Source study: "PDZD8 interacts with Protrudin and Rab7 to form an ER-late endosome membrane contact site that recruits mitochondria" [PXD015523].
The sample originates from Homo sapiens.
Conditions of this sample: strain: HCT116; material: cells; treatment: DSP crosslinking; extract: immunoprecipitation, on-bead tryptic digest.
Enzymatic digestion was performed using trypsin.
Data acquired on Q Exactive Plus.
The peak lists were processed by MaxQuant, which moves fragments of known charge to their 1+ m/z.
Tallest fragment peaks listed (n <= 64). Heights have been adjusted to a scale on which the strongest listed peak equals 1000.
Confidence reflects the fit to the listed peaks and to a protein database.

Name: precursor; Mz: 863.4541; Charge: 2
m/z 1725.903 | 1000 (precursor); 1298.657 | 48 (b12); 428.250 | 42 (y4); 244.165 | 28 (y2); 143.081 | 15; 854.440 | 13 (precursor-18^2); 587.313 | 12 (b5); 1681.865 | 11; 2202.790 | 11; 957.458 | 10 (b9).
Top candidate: TRLSEPGTDLVEPSPK
Reliability: 90%
Mods: none
Molecular formula: C74H124N20O27
Error: -0.5 ppm
From protein: PDZ domain-containing protein 8 (PDZD8, Q8NEN9)
Location: 954-969
Taxon: Homo sapiens
Neutral mass: 1724.894 Da